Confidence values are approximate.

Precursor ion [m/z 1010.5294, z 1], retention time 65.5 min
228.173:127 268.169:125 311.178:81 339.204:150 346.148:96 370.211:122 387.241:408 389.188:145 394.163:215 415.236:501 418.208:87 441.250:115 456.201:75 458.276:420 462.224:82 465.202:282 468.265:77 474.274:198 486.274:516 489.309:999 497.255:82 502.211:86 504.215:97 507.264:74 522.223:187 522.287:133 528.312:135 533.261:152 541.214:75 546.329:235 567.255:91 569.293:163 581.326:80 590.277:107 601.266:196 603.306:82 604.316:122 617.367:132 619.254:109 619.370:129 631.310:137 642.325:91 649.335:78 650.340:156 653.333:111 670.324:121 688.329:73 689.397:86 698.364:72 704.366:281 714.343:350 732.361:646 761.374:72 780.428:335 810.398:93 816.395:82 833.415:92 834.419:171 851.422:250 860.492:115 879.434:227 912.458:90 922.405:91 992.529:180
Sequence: TEYAGPLFI
Confidence: confident
Modified residues: none
Calculated mass: 1009.5120 Da
Precursor mass error: +10.0 ppm
Share of listed intensity explained: 49%
Backbone bonds with an ion: 6 of 8
Species: Homo sapiens
Precursor neutral mass: 1009.522 Da
Matched peaks: GPL internal 268.17, AGPL internal 339.20, YAGP internal 389.19, b3 394.16, GPLF internal 415.24, b4 465.20, y4 489.31, b5-H2O 504.22, b5 522.22, y5 546.33, b6-H2O 601.27, y6 617.37, a7 704.37, b7-H2O 714.34, b7 732.36, y7 780.43, a8 851.42, b8 879.43, p-H2O 992.53

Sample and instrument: Species of origin: Homo sapiens. The experiment did not involve protease digestion of the sample. Measurements were performed with timsTOF SCP as the instrument.